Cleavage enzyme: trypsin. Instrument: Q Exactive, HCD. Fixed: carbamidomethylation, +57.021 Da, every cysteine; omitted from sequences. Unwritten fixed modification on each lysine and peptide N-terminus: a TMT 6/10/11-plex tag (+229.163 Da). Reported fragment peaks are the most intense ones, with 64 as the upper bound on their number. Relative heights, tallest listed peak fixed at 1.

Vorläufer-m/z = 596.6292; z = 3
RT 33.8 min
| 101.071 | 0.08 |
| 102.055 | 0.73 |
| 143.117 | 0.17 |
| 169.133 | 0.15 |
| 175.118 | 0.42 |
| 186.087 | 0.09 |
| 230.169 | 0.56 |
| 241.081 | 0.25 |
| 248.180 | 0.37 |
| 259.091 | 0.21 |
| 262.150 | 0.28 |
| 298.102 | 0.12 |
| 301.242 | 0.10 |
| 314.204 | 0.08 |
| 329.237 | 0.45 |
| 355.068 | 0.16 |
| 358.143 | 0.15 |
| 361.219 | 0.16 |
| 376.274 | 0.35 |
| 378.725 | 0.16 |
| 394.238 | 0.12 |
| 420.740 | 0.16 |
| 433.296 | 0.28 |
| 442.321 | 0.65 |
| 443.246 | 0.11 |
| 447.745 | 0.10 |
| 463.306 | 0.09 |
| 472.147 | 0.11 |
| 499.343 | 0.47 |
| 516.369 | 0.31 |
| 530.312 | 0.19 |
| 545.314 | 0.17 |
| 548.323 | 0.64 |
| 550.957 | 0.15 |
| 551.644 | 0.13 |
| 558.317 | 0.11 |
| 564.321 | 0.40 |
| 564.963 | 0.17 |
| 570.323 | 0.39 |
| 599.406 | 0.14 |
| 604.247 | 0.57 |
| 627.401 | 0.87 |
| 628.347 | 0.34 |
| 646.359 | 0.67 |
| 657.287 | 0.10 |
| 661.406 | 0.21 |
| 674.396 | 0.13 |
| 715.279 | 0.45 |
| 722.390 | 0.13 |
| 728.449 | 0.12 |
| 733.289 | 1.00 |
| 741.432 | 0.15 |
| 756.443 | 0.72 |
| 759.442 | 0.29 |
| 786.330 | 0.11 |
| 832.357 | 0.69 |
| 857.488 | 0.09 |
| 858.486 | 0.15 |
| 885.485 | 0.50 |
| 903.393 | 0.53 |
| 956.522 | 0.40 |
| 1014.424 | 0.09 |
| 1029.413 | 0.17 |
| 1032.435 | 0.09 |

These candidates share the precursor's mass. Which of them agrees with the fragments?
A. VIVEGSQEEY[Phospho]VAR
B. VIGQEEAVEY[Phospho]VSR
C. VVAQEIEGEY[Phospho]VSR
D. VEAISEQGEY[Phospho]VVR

Option B.

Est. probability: 99%
Assigned peaks: 101.071 -> immonium Q | 102.055 -> immonium E | 175.118 -> y1 | 186.087 -> GQ internal | 230.169 -> intact tag | 241.081 -> EE-H2O internal | 259.091 -> EE internal | 262.150 -> y2 | 301.242 -> a1 | 329.237 -> b1 | 358.143 -> y5-H2O++ | 361.219 -> y3 | 442.321 -> b2 | 472.147 -> VEY[Phospho] internal | 499.343 -> b3 | 599.406 -> a4 | 604.247 -> y4 | 627.401 -> b4 | 715.279 -> y5-H2O | 728.449 -> a5 | 733.289 -> y5 | 756.443 -> b5 | 832.357 -> y6 | 857.488 -> a6 | 885.485 -> b6 | 903.393 -> y7 | 956.522 -> b7 | 1014.424 -> y8-H2O | 1032.435 -> y8